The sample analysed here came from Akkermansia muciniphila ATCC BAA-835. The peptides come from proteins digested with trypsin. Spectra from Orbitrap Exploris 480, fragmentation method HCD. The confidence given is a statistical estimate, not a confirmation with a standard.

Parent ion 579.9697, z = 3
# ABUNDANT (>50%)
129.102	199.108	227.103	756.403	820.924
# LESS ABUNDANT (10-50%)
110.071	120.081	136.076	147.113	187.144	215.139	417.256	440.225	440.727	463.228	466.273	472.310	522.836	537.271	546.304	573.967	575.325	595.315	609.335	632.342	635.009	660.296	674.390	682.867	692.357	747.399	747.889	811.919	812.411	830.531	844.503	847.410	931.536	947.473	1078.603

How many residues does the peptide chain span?
The peptide is 15 residues long.

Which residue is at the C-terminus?
Lysine, written K.

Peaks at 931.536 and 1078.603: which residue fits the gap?
The spacing comes out at 147.067. That corresponds to phenylalanine (F), residue mass 147.068.

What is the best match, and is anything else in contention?
PEFTNAFSGLKENRK
Confidence in the match: 99%
Not ruled out: none

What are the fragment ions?
147.113 [y1] | 417.256 [y3] | 546.304 [y4] | 674.390 [y5] | 844.503 [y7] | 931.536 [y8] | 466.273 [y8²⁺] | 1078.603 [y9] | 575.325 [y10²⁺] | 632.342 [y11²⁺] | 682.867 [y12²⁺] | 756.403 [y13²⁺] | 820.924 [y14²⁺] | 227.103 [b2] | 660.296 [b6] | 129.102 [y1-H2O] | 747.399 [y13-H2O²⁺] | 747.889 [y13-NH3²⁺] | 811.919 [y14-H2O²⁺] | 812.411 [y14-NH3²⁺] | 199.108 [a2] | 573.967 [p-H2O³⁺] | 120.081 [imm. F]

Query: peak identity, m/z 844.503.
The peak at m/z 844.503 is the ion y7, which here means the last 7 residues (GLKENRK), charge 1+.

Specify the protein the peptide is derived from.
Rubrerythrin diiron-binding domain-containing protein (Amuc_2055, B2UP94), residues 2 to 16.

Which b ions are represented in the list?
b2 and b6.

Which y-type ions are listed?
y1, y3, y4, y5, y7, y8, y9, y10, y11, y12, y13 and y14.